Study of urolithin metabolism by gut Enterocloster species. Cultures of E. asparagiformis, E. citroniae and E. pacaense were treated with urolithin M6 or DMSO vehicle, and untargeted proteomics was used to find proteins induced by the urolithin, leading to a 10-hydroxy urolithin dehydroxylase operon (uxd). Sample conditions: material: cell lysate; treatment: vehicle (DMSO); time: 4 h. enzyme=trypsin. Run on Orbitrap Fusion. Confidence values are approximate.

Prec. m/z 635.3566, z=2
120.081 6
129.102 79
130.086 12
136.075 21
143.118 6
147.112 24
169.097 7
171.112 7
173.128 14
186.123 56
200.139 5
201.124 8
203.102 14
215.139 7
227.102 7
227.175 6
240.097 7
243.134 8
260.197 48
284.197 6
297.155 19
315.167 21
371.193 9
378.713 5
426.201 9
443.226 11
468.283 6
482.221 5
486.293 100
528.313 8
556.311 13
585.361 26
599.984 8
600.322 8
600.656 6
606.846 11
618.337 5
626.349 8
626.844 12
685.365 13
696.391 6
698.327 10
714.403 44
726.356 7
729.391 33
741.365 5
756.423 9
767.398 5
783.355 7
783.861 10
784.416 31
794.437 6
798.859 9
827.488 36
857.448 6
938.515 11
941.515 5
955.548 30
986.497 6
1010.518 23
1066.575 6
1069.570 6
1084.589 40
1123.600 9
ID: GKEQIEVPELK (0.99)
Modifications: none
Calculated monoisotopic mass: 1268.6976 Da
Precursor error: +0.8 ppm
Explained intensity: 74%
Bond coverage: 9 of 10
Protein match: Putative translation elongation factor G (CLOSTASPAR_05682, C0D8T3)
Residues: 359-369
Taxon: [Clostridium] asparagiforme
Peak identities: 129.10: y1-H2O, 130.09: y1-NH3, 147.11: y1, 169.10: b2-NH3, 186.12: b2, 215.14: internal IE-CO, 227.10: internal PE, 243.13: internal IE, 260.20: y2, 297.16: b3-H2O, 315.17: b3, 371.19: internal EQI, 426.20: b4-NH3, 443.23: b4, 468.28: y4-H2O, 486.29: y4, 528.31: a5, 556.31: b5, 585.36: y5, 606.85: y10²⁺, 626.35: precursor-H2O²⁺, 626.84: precursor-NH3²⁺, 696.39: y6-H2O, 714.40: y6, 756.42: a7, 767.40: b7-NH3, 784.42: b7, 827.49: y7, 938.52: y8-NH3, 955.55: y8, 1010.52: b9, 1066.58: y9-H2O, 1084.59: y9, 1123.60: b10